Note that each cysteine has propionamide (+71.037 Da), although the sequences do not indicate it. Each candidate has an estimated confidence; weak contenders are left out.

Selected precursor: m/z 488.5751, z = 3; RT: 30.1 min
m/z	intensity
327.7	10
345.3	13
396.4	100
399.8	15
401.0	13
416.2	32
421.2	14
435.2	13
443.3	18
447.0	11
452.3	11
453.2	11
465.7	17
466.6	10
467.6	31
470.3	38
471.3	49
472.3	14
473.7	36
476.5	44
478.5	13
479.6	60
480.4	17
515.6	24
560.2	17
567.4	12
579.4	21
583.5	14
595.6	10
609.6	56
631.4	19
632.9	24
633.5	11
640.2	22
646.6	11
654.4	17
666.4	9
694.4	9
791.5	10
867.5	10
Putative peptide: ALQSDPDASYAAVR
Assignment confidence: 99%
Other contenders: none found
PTMs: none
Formula: C62H98N18O23
Mass error: -1.2 ppm
Bonds covered: 5 of 13
Order not shown by the fragments: A1-L2, Q3-A8, A12-R14
Peak labels: y4 (416.2); y12^2+ (640.2); y5 (579.4); b9^2+ (443.3); b8^2+ (399.8); y3 (345.3); y6 (666.4)

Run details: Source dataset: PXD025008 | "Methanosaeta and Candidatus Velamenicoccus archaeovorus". The proteins had been digested by trypsin. Instrument: LTQ Orbitrap Velos; fragmentation: CID. Low-resolution MS/MS; allow 0.5 m/z on fragment masses.